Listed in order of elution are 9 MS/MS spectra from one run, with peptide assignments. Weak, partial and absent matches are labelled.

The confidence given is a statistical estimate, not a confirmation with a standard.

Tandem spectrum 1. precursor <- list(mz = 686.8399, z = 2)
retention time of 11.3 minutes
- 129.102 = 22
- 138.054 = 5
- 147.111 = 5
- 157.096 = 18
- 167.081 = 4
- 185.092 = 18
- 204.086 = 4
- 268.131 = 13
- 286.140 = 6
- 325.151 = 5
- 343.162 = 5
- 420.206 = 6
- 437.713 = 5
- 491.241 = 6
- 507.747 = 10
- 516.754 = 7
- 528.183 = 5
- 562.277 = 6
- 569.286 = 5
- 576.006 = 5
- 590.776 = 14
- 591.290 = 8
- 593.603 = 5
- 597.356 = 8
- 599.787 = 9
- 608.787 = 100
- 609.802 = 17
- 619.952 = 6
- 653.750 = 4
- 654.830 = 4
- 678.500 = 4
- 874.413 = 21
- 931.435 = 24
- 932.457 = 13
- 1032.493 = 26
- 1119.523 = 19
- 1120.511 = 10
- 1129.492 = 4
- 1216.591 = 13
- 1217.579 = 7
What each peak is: {"147.111": "y1", "420.206": "y4", "491.241": "y5", "562.277": "y6", "874.413": "y9", "437.713": "y9^2+", "931.435": "y10", "1032.493": "y11", "516.754": "y11^2+", "1119.523": "y12", "1216.591": "y13", "608.787": "y13^2+", "157.096": "b2", "507.747": "y11-H2O^2+", "599.787": "y13-H2O^2+", "129.102": "a2", "167.081": "int. PS-H2O", "185.092": "int. PS"}
Top candidate: GVPSTGPNTAASGEK - 0.99
Matched intensity: 67%
Protein: Bacillopeptidase F (bpr, P16397)
Precursor neutral mass: 1371.665 Da
Cleavage: one end was not made by the enzyme

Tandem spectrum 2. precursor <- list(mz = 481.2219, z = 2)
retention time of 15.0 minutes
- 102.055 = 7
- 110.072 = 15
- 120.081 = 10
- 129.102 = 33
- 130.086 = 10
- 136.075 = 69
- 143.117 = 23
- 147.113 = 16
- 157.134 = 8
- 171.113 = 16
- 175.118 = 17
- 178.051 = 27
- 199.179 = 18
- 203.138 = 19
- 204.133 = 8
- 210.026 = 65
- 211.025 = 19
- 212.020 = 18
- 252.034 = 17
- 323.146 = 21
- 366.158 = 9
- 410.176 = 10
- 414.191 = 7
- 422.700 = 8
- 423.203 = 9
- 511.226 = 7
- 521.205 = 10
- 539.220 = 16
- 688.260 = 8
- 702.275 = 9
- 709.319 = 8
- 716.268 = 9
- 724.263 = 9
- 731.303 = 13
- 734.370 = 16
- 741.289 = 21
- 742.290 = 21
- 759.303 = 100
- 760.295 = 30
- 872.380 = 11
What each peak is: {"203.138": "y2", "323.146": "b3", "410.176": "b4", "539.220": "b5", "702.275": "b6", "759.303": "b7", "872.380": "b8", "521.205": "b5-H2O", "741.289": "b7-H2O", "742.290": "b7-NH3", "511.226": "a5", "731.303": "a7", "143.117": "int. GL-CO", "171.113": "int. GL", "102.055": "immonium E", "110.072": "immonium H", "136.075": "immonium Y"}
Top candidate: ANHSEYGLA - 0.99
Matched intensity: 50%
Protein: Putative aldehyde dehydrogenase DhaS (dhaS, O34660)
Precursor neutral mass: 960.429 Da
Cleavage: one end was not made by the enzyme

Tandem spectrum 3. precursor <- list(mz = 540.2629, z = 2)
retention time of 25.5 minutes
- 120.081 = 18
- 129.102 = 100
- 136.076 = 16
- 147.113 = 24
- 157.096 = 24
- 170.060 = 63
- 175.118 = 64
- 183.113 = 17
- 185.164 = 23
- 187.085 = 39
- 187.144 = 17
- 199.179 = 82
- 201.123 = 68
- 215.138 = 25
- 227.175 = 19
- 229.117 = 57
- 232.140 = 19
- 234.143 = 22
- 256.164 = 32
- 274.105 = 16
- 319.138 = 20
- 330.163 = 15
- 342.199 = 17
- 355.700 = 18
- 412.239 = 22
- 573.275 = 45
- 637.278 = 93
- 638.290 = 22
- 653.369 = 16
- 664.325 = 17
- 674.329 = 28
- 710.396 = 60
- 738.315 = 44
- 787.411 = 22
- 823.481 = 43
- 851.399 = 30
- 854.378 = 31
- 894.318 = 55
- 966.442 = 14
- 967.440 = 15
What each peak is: {"175.118": "y1", "637.278": "y4", "319.138": "y4^2+", "738.315": "y5", "851.399": "y6", "966.442": "y7", "229.117": "b2", "342.199": "b3", "573.275": "y4-CH4SO", "201.123": "a2", "330.163": "int. DIT", "967.440": "y7 M+1"}
Top candidate: LDITPM[+15.9949]W[+31.9898]R - 0.85
Matched intensity: 35%
Protein: Menaquinol:cytochrome c reductase cytochrome b subunit (qcrB, P46912)
Precursor neutral mass: 1078.511 Da

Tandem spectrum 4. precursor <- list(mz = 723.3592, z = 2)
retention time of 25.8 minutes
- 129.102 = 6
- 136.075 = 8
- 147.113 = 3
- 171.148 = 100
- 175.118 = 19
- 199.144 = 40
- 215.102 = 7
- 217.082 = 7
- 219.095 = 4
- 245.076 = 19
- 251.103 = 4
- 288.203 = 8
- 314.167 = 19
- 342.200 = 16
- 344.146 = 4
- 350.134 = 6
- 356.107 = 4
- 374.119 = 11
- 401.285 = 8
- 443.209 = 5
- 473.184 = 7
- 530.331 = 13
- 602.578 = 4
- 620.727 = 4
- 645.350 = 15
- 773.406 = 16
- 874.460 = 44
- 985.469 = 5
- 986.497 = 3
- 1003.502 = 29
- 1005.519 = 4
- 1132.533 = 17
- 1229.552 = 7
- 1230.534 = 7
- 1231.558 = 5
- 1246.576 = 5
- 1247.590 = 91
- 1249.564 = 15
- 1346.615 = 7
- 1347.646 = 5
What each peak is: {"175.118": "y1", "288.203": "y2", "401.285": "y3", "530.331": "y4", "645.350": "y5", "773.406": "y6", "874.460": "y7", "1003.502": "y8", "1132.533": "y9", "1247.590": "y10", "199.144": "b2", "314.167": "b3", "443.209": "b4", "986.497": "y8-NH3", "1229.552": "y10-H2O", "1230.534": "y10-NH3", "171.148": "a2", "215.102": "int. VD", "217.082": "int. DE-CO", "245.076": "int. DE", "344.146": "int. VDE", "356.107": "int. DEE-H2O", "374.119": "int. DEE", "473.184": "int. VDEE"}
Top candidate: VVDEETQN[+0.9840]ELLR - 0.98
Matched intensity: 83%
Protein: Uncharacterized protein YceE (yceE, O34384)
Precursor neutral mass: 1444.704 Da

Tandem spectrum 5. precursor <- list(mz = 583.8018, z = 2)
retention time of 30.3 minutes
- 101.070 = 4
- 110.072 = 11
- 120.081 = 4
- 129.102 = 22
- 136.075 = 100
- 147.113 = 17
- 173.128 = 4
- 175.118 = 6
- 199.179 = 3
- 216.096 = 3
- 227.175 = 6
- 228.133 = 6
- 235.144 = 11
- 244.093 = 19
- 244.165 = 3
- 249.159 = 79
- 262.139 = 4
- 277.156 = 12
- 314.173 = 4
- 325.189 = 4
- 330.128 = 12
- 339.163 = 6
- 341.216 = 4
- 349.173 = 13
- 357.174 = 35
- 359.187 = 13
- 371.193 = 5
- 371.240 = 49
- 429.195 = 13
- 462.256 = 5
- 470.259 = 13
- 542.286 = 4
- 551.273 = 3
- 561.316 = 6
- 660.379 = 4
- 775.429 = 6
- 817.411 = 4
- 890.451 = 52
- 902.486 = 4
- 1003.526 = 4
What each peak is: {"147.113": "y1", "262.139": "y2", "349.173": "y3", "462.256": "y4", "561.316": "y5", "775.429": "y7", "890.451": "y8", "1003.526": "y9", "277.156": "b2", "129.102": "y1-H2O", "249.159": "a2", "314.173": "int. DVV", "330.128": "int. DDV", "429.195": "int. DDVV", "136.075": "immonium Y"}
Top candidate: YIDDVVLSDK - 0.99
Matched intensity: 60%
Protein: Bacillopeptidase F (bpr, P16397)
Precursor neutral mass: 1165.589 Da
Cleavage: one end was not made by the enzyme

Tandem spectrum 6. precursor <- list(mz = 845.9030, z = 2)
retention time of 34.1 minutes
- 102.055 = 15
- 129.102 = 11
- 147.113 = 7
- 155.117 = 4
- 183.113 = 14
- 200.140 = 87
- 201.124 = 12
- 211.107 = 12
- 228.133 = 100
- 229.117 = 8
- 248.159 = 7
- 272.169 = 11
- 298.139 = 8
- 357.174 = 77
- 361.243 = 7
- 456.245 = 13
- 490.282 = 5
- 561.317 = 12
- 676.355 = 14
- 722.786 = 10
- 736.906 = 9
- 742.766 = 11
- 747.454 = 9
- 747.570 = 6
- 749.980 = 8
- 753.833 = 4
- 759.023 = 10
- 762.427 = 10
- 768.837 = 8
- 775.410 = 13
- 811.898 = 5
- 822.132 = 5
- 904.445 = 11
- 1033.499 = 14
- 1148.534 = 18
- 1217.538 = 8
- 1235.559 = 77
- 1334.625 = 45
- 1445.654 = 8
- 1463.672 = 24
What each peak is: {"147.113": "y1", "248.159": "y2", "361.243": "y3", "490.282": "y4", "561.317": "y5", "676.355": "y6", "775.410": "y7", "904.445": "y8", "1033.499": "y9", "1148.534": "y10", "1235.559": "y11", "1334.625": "y12", "1463.672": "y13", "228.133": "b2", "357.174": "b3", "456.245": "b4", "129.102": "y1-H2O", "1217.538": "y11-H2O", "1445.654": "y13-H2O", "211.107": "b2-NH3", "200.140": "a2", "201.124": "int. EV-CO", "229.117": "int. EV", "102.055": "immonium E"}
Top candidate: NLEVSDEEVDAELTK - 0.99
Matched intensity: 82%
Protein: Trigger factor (tig, P80698)
Precursor neutral mass: 1689.791 Da
Cleavage: one end was not made by the enzyme

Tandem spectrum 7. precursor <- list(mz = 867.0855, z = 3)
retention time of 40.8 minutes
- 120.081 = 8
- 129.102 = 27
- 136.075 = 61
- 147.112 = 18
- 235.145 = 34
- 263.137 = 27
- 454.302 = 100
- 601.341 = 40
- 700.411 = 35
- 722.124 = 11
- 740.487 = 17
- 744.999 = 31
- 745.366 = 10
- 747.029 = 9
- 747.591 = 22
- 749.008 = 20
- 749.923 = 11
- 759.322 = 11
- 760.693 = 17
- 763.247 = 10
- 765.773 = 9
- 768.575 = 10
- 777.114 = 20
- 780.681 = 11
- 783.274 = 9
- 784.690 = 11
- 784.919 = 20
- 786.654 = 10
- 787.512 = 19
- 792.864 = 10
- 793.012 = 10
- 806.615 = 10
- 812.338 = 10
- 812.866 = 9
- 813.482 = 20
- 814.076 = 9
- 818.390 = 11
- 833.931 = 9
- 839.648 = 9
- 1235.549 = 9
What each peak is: {"147.112": "y1", "454.302": "y4", "601.341": "y5", "700.411": "y6", "813.482": "y7", "263.137": "b2", "129.102": "y1-H2O", "235.145": "a2", "136.075": "immonium Y"}
Top candidate: VYGTNLTGNYANSANMN[+0.9840]LVM[+15.9949]PPIK - 0.20; else VYGTNLTGNYAN[+0.9840]SANMNLVM[+15.9949]PPIK - 0.20; else VYGTNLTGN[+0.9840]YANSANMNLVM[+15.9949]PPIK - 0.15; else VYGTNLTGNYANSAN[+0.9840]MNLVM[+15.9949]PPIK - 0.15
Precursor neutral mass: 2598.235 Da

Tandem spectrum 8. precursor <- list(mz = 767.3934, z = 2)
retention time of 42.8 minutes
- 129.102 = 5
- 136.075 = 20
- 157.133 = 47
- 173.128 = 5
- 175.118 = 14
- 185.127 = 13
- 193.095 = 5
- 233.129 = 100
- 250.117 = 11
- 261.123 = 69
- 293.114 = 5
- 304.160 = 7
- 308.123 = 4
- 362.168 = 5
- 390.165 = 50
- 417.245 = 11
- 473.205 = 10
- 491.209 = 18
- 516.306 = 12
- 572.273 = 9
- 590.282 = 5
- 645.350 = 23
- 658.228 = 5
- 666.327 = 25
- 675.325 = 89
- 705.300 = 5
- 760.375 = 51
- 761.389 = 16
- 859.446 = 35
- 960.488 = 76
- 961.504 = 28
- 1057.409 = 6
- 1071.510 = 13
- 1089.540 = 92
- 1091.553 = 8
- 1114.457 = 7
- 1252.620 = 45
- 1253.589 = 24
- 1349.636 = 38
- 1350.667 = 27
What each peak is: {"175.118": "y1", "304.160": "y2", "417.245": "y3", "516.306": "y4", "645.350": "y5", "760.375": "y6", "859.446": "y7", "960.488": "y8", "1089.540": "y9", "1252.620": "y10", "1349.636": "y11", "185.127": "b2", "675.325": "b6", "1071.510": "y9-H2O", "666.327": "y11-H2O^2+", "157.133": "a2", "233.129": "int. PY-CO", "261.123": "int. PY", "390.165": "int. PYE", "491.209": "int. PYET", "705.300": "int. PYETVD", "136.075": "immonium Y"}
Top candidate: AIPYETVDEVIER - 0.99
Matched intensity: 82%
Protein: Putative aldehyde dehydrogenase DhaS (dhaS, O34660)
Precursor neutral mass: 1532.772 Da
Cleavage: one end was not made by the enzyme

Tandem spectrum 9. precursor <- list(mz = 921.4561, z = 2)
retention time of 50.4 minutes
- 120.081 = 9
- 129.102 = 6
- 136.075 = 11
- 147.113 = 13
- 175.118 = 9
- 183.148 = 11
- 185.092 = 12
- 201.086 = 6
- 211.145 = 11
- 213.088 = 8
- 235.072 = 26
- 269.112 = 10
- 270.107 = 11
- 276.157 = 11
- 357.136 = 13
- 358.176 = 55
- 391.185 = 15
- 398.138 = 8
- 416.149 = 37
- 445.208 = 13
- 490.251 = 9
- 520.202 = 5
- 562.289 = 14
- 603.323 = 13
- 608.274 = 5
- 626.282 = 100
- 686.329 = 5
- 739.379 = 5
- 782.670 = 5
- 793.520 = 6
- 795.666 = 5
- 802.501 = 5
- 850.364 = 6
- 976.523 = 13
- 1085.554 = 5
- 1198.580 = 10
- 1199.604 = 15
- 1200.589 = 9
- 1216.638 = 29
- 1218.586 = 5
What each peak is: {"269.112": "y2", "416.149": "y3", "626.282": "y5", "739.379": "y6", "201.086": "b2", "686.329": "b6", "1216.638": "b11", "398.138": "y3-H2O", "608.274": "y5-H2O", "1199.604": "b11-NH3", "183.148": "int. IP-CO", "211.145": "int. IP", "235.072": "int. M[+15.9949]S", "358.176": "int. PIM[+15.9949]", "445.208": "int. PIM[+15.9949]S", "120.081": "immonium F", "136.075": "immonium Y"}
Top candidate: EALDKEGFVNIPIM[+15.9949]SY - 0.40
Precursor neutral mass: 1840.898 Da

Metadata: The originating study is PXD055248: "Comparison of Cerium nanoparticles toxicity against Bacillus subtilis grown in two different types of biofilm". The sample derives from Bacillus subtilis. Cell pellets lysed in urea/CTAB buffer, proteins embedded in photopolymerised polyacrylamide plugs, reduced, alkylated, in-gel trypsin digestion; nanoLC C18 (nanoACQUITY) coupled to Q Exactive Plus, positive mode, top-10 data-dependent HCD. Experimental condition: strain: NCIB3610. Cleaved with trypsin.